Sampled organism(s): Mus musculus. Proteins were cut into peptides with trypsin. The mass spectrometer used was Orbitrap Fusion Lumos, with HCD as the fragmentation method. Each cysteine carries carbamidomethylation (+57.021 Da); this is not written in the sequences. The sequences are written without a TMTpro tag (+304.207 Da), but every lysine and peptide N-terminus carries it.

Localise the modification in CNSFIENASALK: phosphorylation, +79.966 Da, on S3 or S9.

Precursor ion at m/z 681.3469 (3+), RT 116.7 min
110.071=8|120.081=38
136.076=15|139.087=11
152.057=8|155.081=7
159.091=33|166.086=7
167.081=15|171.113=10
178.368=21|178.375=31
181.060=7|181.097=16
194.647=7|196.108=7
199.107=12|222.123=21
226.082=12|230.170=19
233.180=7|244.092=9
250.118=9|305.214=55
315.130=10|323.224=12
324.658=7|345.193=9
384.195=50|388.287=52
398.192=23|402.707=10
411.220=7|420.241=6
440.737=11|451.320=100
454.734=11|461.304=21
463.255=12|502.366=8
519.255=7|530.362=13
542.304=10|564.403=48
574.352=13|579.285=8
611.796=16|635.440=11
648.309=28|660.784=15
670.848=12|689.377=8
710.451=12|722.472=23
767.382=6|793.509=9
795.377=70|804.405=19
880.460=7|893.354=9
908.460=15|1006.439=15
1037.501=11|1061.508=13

Result: site S3, CNS[Phospho]FIENASALK. S3 fits y4 at 722.472, y5 at 793.509 and b5 at 1006.439; the alternative, S9, fails to.

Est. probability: 99%
Matched peaks: 120.081: immonium F, 305.214: cleaved tag, 315.130: int. ENA, 451.320: y1, 564.403: y2, 579.285: b2, 635.440: y3, 648.309: b3-H3PO4, 722.472: y4, 793.509: y5, 795.377: b4-H3PO4, 893.354: b4, 908.460: b5-H3PO4, 1006.439: b5, 1037.501: b6-H3PO4